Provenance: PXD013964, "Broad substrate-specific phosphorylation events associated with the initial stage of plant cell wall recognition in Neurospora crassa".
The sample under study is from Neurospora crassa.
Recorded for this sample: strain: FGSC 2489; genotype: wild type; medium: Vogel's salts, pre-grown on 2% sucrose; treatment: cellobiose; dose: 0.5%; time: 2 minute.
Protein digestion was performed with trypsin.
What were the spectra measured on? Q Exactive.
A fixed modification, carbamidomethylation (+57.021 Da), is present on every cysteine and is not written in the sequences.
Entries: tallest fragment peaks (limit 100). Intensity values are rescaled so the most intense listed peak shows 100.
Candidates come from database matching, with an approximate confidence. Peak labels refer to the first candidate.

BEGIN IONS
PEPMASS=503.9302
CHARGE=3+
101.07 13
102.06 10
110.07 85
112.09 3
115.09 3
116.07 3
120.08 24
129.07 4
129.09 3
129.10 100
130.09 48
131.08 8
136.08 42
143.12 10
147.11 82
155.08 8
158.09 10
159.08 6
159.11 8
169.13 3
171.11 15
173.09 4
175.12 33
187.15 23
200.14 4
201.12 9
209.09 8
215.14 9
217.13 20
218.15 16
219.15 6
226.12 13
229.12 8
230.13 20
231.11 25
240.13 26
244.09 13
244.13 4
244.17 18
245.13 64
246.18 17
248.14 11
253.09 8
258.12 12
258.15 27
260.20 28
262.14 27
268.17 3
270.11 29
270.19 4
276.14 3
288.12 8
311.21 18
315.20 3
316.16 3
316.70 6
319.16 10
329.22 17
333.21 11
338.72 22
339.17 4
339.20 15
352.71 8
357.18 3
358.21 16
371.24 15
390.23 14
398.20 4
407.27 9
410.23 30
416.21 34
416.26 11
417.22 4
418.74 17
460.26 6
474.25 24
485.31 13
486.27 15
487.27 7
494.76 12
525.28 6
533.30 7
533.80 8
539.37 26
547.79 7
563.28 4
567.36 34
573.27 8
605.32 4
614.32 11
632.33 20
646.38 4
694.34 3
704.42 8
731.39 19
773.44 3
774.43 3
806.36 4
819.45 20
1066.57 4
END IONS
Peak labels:
101.07: Q immonium
110.07: H immonium
112.09: R-NH3 immonium
120.08: F immonium
129.10: y1-H2O
130.09: y1-NH3
147.11: y1
187.15: a2
215.14: b2
244.13: y2-H2O
262.14: y2
270.11: PGD internal
319.16: y3
352.71: b6++
371.24: b3
398.20: y4-H2O
410.23: b7++
416.21: y4
474.25: b8++
539.37: a5
547.79: b9++
563.28: y5
567.36: b5
704.42: b6
806.36: y7
819.45: b7
Peptide: TIRPVHDQFPGDK
Posterior probability: 99%
Modified residues: none; Elemental formula: C67H104N20O20; Monoisotopic mass: 1508.7736 Da; Mass error: -3.2 ppm; Explained intensity: 44%; Cleavages seen: 10 of 12; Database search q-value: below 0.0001; Organism: Neurospora crassa; Measured neutral mass: 1508.769 Da